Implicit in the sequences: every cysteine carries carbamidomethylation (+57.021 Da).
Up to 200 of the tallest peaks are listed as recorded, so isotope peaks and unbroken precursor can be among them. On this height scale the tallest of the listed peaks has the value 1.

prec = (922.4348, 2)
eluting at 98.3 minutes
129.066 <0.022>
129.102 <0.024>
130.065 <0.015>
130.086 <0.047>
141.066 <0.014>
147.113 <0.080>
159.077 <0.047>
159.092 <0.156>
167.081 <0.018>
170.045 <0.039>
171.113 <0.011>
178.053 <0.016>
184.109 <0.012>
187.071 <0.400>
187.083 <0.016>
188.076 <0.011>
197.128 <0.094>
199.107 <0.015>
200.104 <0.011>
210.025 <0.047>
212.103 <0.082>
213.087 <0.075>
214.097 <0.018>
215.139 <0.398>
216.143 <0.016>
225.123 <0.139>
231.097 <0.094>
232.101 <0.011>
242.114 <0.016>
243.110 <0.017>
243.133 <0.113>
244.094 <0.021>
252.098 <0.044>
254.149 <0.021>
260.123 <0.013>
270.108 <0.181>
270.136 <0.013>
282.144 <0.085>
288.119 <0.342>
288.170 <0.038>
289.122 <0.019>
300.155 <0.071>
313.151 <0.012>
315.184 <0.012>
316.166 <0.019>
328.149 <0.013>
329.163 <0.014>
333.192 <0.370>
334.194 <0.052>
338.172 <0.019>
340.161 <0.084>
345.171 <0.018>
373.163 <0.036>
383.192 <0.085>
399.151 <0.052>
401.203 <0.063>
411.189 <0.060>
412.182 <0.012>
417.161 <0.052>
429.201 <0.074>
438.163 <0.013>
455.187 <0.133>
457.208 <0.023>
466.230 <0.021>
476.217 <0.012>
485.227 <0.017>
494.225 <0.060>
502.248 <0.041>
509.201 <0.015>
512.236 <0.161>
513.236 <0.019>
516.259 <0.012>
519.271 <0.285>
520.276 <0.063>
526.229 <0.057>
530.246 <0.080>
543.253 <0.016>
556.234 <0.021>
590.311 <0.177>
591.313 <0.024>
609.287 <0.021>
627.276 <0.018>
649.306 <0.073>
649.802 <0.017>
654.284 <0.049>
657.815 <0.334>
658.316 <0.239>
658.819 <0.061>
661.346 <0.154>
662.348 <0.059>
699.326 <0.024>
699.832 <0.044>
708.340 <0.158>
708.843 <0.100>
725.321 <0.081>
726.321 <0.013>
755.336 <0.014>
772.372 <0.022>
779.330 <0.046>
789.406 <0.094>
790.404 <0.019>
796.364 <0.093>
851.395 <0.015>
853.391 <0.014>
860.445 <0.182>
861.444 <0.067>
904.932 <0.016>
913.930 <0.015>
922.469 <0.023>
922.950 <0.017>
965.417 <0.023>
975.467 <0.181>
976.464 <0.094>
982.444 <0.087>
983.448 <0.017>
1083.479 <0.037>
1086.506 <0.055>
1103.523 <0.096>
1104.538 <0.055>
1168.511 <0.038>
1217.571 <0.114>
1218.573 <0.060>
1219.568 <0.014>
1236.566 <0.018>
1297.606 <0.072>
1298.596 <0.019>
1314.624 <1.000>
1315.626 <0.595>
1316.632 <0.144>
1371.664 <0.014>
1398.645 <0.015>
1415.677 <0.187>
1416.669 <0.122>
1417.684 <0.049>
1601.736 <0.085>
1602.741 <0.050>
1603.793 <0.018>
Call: EIGETPNQDAQAAWWK (near certain, 99%)
Chemical formula: C82H118N22O27 | Calculated monoisotopic mass: 1842.8537 Da | Intensity explained: 85% | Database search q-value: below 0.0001 | Residues the ladder does not order: E1-I2
Assignments:
129.102	y1-H2O
130.086	y1-NH3
147.113	y1
159.077	int GE-CO
159.092	imm. W
171.113	int IG
184.109	int PN-CO
187.071	int GE
188.076	int GE iso1
199.107	int TP
200.104	int AQ
212.103	int PN
213.087	int ET-H2O
215.139	a2
216.143	a2 iso1
225.123	b2-H2O
231.097	int ET
232.101	int ET iso1
243.110	int NQ
243.133	b2
244.094	int QD
270.108	int GET-H2O
282.144	b3-H2O
288.119	int GET
289.122	int GET iso1
300.155	b3
313.151	int TPN
315.184	y2-H2O
316.166	y2-NH3
328.149	int ETP
329.163	int AAW
333.192	y2
334.194	y2 iso1
340.161	int PNQ
345.171	int WW-CO
373.163	int WW
401.203	a4
411.189	b4-H2O
429.201	b4
455.187	int PNQD
502.248	y3-NH3
512.236	b5-H2O
513.236	b5-H2O iso1
519.271	y3
520.276	y3 iso1
526.229	int PNQDA
530.246	b5
590.311	y4
591.313	y4 iso1
609.287	y10 2+
649.306	y11-NH3 2+
649.802	y11-NH3 2+ iso1
654.284	int PNQDAQ
657.815	y11 2+
658.316	y11 2+ iso1
658.819	y11 2+ iso2
661.346	y5
662.348	y5 iso1
699.326	y12-H2O 2+
699.832	y12-NH3 2+
708.340	y12 2+
708.843	y12 2+ iso1
772.372	y6-NH3
789.406	y6
790.404	y6 iso1
851.395	b8-H2O
860.445	y7
861.444	y7 iso1
913.930	prec-NH3 2+
975.467	y8
976.464	y8 iso1
1086.506	y9-NH3
1103.523	y9
1217.571	y10
1218.573	y10 iso1
1219.568	y10 iso2
1297.606	y11-NH3
1314.624	y11
1315.626	y11 iso1
1316.632	y11 iso2
1398.645	y12-NH3
1415.677	y12
1416.669	y12 iso1
1417.684	y12 iso2
1601.736	y14
1602.741	y14 iso1

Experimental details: The biological material was derived from Pseudomonas aeruginosa PAO1. Recorded for this sample: strain: PAO1; material: cell lysate; medium: iron-starvation medium. Protease used: trypsin. Note that the instrument was Q Exactive.